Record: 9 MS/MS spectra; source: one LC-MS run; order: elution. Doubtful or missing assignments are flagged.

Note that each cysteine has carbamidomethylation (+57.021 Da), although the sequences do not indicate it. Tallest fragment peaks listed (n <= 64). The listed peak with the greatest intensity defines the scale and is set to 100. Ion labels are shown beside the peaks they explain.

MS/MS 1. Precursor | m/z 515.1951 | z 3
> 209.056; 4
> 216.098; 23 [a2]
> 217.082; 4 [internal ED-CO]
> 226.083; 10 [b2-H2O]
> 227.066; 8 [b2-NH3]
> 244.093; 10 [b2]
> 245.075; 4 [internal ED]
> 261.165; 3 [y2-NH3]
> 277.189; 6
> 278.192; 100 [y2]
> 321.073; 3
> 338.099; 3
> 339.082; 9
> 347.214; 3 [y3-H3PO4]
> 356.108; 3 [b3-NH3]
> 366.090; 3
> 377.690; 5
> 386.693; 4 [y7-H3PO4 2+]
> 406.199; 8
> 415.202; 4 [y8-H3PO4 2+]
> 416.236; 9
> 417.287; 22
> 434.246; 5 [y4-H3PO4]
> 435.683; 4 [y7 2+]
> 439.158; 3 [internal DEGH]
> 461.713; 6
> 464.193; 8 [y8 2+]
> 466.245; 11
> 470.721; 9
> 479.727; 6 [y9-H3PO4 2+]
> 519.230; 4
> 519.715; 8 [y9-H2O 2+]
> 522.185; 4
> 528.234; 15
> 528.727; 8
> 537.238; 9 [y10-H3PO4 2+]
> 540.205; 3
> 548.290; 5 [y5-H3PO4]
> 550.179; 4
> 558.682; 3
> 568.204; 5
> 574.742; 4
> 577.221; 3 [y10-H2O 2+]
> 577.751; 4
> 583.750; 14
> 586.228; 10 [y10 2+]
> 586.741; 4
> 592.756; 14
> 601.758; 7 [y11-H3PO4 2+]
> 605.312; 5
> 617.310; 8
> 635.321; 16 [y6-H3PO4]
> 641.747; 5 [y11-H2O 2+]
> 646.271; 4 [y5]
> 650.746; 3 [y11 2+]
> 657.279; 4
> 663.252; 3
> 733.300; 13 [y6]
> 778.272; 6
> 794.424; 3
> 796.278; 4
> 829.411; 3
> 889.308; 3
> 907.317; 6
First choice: NEEDEGHSNSS[+79.9663]PR[+6.0201]
Match confidence: probable
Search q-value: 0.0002

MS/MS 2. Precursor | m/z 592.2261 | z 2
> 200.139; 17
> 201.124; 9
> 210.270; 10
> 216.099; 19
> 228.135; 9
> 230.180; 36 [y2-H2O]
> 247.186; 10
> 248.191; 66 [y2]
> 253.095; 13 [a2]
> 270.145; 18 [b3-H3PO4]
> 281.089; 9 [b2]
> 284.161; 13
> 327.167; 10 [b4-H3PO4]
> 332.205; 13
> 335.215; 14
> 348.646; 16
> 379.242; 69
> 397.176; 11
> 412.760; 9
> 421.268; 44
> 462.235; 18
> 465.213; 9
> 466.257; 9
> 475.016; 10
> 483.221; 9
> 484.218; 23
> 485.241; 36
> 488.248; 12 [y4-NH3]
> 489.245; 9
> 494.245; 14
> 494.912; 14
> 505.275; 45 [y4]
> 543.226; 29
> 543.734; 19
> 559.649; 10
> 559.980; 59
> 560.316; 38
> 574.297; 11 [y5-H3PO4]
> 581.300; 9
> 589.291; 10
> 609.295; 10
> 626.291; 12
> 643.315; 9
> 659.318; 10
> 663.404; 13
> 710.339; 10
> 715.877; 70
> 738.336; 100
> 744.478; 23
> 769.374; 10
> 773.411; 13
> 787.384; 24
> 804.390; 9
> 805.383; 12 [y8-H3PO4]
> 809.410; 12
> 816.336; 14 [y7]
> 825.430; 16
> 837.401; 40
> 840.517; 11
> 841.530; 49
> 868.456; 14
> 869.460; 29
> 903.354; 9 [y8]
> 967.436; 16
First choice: S[+79.9663]LSGSS[+79.9663]PCPK[+4.0251]
Match confidence: probable
Not ruled out: S[+79.9663]LSGS[+79.9663]SPCPK[+4.0251] - unlikely
The site of the modification is ambiguous.

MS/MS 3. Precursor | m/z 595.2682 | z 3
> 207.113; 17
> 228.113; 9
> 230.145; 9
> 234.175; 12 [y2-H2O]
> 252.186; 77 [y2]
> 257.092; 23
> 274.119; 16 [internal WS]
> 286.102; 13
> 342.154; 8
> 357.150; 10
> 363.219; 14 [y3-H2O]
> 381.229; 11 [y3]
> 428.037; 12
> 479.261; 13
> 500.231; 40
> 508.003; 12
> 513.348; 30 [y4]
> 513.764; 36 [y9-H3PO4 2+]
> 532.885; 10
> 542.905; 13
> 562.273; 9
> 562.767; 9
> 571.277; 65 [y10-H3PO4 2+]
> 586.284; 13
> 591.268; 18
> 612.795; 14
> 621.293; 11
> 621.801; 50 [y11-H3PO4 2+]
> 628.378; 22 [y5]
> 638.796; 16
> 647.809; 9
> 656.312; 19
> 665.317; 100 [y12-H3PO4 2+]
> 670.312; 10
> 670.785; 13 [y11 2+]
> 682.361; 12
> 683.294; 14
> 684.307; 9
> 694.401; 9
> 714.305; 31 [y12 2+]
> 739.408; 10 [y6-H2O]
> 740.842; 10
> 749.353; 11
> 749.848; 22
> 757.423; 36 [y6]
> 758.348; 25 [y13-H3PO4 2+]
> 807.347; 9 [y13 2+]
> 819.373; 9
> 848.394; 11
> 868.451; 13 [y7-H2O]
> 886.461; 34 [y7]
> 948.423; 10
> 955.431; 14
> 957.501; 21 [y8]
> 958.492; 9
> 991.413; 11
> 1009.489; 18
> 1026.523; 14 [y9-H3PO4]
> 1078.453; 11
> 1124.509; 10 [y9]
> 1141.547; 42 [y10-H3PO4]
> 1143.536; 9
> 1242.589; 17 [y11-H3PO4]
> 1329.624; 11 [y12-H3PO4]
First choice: GLWSTDS[+79.9663]AEEDK[+4.0251]ETK[+4.0251]
Match confidence: confident
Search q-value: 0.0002

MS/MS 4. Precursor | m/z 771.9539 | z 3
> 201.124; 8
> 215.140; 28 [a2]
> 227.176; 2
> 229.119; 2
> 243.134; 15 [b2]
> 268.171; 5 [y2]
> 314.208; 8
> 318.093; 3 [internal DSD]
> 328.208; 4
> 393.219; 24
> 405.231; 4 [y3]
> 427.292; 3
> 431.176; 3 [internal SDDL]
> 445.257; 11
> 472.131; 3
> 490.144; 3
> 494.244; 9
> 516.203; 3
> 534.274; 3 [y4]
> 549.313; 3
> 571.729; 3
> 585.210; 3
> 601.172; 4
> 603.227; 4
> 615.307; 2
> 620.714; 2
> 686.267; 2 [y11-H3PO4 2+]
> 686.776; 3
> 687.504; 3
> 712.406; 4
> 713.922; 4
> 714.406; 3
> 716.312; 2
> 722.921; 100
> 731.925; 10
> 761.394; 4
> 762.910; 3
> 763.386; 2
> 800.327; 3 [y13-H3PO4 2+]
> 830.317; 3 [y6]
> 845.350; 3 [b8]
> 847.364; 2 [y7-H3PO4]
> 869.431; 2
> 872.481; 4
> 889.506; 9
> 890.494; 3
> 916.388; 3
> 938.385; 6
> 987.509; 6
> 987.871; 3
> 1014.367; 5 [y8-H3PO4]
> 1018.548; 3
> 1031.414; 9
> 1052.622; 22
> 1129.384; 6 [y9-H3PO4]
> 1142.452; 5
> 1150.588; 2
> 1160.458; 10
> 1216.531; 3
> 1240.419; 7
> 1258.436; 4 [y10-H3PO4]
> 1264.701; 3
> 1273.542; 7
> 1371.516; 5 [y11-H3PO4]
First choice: LEGDSDDLLEDS[+79.9663]DS[+79.9663]EEHSR[+6.0201]
Match confidence: confident
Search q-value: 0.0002

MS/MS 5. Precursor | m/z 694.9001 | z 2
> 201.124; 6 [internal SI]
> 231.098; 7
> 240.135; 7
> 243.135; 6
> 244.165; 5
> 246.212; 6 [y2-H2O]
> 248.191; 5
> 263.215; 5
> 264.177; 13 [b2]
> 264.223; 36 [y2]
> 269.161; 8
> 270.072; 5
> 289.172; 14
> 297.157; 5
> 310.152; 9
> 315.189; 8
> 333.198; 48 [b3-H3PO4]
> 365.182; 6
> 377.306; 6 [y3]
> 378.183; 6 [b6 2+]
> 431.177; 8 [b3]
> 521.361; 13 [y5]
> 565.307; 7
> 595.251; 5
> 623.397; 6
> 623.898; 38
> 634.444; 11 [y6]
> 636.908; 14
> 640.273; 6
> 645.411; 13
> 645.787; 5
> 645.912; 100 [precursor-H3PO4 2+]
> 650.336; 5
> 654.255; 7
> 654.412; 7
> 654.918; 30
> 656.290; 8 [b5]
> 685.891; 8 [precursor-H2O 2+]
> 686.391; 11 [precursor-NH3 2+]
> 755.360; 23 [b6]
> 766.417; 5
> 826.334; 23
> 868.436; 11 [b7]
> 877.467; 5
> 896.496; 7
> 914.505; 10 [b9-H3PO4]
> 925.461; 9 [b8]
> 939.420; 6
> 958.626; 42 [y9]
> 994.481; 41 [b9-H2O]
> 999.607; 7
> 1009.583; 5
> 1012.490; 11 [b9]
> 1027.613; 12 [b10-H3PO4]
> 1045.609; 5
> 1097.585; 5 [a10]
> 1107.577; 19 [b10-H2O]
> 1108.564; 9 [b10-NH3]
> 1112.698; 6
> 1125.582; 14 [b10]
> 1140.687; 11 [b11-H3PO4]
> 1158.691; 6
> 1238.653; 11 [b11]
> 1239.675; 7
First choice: R[+6.0201]TS[+79.9663]PQVLGSILK[+4.0251]
Match confidence: confident
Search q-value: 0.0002

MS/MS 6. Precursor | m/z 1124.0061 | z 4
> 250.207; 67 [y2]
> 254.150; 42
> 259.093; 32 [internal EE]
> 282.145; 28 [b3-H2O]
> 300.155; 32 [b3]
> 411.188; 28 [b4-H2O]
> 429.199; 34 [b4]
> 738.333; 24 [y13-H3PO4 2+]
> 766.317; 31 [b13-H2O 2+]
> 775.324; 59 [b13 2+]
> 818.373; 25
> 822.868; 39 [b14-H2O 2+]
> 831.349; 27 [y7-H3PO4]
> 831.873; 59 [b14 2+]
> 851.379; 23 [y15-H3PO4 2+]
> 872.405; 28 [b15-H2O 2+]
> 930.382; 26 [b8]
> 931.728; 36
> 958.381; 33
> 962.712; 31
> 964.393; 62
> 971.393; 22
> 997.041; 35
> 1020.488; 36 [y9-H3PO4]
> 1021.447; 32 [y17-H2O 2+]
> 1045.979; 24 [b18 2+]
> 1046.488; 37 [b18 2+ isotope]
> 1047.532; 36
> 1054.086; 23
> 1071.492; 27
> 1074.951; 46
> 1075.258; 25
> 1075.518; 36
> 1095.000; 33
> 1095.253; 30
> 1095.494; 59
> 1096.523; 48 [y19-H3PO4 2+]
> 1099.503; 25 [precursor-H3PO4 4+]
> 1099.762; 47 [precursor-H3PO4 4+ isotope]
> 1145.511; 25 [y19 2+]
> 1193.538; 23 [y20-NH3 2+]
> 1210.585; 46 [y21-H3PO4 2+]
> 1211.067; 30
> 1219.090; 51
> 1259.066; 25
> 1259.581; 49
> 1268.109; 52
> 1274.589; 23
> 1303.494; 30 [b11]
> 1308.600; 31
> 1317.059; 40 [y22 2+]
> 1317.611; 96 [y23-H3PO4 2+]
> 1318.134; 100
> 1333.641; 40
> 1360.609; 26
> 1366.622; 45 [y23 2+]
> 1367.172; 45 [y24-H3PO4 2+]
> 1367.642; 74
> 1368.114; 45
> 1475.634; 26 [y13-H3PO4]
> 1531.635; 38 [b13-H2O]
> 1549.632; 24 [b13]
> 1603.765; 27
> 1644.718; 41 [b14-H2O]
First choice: EGIEEEDQEEDK[+4.0251]NIVVDDITEQK[+4.0251]PEPQDDGK[+4.0251]S[+79.9663]TES[+79.9663]DVK[+4.0251]
Match confidence: possible
Not ruled out: EGIEEEDQEEDK[+4.0251]NIVVDDITEQK[+4.0251]PEPQDDGK[+4.0251]S[+79.9663]T[+79.9663]ESDVK[+4.0251] - unlikely; EGIEEEDQEEDK[+4.0251]NIVVDDITEQK[+4.0251]PEPQDDGK[+4.0251]ST[+79.9663]ES[+79.9663]DVK[+4.0251] - unlikely
The site of the modification is ambiguous.

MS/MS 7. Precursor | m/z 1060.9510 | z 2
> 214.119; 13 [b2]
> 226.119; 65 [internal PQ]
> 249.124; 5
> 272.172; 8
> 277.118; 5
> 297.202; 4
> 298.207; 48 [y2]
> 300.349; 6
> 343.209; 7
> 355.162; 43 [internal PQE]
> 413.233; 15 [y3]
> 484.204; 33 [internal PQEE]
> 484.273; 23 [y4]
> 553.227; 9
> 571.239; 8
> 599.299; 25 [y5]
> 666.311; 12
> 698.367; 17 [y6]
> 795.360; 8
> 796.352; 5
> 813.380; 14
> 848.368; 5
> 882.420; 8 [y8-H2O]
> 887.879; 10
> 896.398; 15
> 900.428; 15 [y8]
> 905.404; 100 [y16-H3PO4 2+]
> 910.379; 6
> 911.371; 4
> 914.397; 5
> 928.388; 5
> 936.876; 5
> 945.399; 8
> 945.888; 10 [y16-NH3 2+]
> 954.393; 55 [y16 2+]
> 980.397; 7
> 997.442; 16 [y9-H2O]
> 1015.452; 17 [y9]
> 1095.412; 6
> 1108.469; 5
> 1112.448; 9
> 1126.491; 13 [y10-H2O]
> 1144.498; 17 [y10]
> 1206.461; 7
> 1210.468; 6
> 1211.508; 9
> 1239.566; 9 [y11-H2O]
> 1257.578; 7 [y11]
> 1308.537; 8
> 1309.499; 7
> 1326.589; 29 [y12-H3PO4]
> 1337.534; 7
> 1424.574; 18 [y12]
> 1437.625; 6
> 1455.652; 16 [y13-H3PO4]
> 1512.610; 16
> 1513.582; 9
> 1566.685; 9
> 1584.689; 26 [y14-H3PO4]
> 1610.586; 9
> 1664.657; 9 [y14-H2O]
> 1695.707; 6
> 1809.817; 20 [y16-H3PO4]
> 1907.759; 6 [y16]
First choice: NVPQEES[+79.9663]LEDSDVDADFK[+4.0251]
Match confidence: probable
Not ruled out: NVPQEESLEDS[+79.9663]DVDADFK[+4.0251] - unlikely
The site of the modification is ambiguous.
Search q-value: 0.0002

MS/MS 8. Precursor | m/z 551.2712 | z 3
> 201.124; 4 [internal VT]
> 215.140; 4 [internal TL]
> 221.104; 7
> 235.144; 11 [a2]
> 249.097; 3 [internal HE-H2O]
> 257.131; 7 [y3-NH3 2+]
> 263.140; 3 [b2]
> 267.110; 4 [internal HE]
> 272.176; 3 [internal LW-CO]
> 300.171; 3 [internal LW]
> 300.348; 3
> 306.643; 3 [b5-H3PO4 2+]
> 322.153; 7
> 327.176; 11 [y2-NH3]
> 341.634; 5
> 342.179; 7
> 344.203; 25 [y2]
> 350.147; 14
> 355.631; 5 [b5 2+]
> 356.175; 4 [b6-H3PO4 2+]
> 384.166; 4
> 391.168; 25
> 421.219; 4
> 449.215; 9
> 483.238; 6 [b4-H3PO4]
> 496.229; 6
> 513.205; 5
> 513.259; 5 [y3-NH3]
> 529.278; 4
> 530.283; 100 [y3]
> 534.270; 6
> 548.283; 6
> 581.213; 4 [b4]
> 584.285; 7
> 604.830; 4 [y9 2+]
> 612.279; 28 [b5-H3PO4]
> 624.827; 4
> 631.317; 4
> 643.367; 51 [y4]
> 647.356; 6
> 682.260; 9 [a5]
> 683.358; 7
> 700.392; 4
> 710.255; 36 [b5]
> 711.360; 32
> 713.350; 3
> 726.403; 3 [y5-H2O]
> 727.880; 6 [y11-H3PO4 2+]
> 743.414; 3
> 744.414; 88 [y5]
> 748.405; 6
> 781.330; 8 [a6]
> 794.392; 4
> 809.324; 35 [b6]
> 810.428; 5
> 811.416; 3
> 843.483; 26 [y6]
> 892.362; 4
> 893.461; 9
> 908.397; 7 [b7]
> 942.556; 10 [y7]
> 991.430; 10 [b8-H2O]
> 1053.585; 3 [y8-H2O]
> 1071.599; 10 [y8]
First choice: VYT[+79.9663]HEVVTLWYR[+6.0201]
Match confidence: confident
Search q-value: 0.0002

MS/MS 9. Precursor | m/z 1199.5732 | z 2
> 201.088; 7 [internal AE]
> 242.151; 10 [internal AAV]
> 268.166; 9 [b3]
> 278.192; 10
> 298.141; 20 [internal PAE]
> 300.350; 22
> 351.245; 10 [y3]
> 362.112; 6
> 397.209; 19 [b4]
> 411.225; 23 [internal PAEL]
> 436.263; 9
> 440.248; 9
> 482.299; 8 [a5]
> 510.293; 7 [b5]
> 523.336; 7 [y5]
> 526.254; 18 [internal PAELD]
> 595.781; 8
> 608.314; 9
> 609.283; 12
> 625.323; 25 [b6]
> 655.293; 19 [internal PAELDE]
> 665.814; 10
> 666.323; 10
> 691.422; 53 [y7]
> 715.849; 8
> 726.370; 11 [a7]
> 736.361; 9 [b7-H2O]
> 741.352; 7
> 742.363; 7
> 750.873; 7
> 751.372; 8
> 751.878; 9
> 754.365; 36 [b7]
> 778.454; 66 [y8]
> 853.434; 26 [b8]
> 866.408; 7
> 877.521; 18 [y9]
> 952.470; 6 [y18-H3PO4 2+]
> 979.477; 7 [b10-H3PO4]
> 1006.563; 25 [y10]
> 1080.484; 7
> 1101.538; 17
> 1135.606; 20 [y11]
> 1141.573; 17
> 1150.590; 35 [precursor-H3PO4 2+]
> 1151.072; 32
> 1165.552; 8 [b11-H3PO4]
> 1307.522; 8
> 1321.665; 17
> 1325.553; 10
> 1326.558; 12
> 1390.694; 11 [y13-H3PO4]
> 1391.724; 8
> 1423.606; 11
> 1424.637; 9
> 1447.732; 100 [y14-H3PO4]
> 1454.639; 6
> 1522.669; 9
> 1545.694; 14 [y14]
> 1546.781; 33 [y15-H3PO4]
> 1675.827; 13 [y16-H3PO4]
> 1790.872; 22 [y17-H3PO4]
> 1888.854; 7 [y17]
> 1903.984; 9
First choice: VPAELDEVGS[+79.9663]WEEVSPATAAVR[+6.0201]
Match confidence: confident
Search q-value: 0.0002

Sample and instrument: Sampled organism(s): Homo sapiens. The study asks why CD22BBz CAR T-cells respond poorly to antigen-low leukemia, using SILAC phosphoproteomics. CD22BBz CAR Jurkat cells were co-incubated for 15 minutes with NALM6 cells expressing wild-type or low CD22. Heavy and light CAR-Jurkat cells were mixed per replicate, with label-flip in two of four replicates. Conditions of this sample: strain: Jurkat (CD22BBz CAR clone) co-incubated with NALM6; material: cells; time: 15 min co-incubation; extract: phosphopeptides (TiO2 and Fe-NTA enrichment); fraction: high pH fraction 6. Protease used: trypsin. The instrument was Q Exactive HF-X, and the fragmentation method was HCD.